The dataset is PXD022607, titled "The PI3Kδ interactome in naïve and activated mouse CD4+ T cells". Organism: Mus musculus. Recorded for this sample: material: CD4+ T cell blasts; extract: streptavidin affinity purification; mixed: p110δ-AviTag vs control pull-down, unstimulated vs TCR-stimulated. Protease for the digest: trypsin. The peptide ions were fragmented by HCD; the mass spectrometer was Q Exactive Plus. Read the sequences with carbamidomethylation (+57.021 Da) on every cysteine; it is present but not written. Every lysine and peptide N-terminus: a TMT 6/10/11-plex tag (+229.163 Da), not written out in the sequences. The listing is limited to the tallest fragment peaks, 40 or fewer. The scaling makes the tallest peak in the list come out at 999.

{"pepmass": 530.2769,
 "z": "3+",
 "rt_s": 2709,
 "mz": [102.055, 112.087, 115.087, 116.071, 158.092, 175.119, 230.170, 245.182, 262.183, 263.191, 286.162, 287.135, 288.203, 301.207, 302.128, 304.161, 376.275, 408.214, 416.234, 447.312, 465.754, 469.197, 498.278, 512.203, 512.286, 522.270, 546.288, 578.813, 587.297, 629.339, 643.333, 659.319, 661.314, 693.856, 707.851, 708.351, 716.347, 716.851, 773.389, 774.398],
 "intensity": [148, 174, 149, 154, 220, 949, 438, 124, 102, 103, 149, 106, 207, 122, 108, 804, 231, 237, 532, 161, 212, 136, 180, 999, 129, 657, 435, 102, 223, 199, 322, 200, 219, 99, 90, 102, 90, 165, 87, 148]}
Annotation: 175.119 = y1+ +R | 304.161 = y2+ +E | 546.288 = y4+ +LE | 661.314 = y5+ +D | 774.398 = y6+ +L | 465.754 = y7++ +R | 587.297 = y9++ +QD | 301.207 = b1+ +A | 416.234 = b2+ +D | 659.319 = b4+ +QD | 408.214 = b5++ +R | 522.270 = b7++ +LD | 578.813 = b8++ +L | 643.333 = b9++ +E | 707.851 = b10++ +E | 158.092 = y1-NH3+ | 287.135 = y2-NH3+ | 102.055 = imm(E) | 112.087 = imm(R-NH3) | 230.170 = tag ion | 708.351 = b10++ M+1
Candidate: ADQDRLDLEER
Certainty: highly likely
Modified residues: only the fixed ones | Formula: C62[13C]4H110N19[15N]O25 | Calculated mass: 1587.8056 Da | Mass error: +2.1 ppm | Intensity explained: 64% | Bonds covered: 9 of 10 | Protein's organism: Mus musculus | Observed mass: 1587.809 Da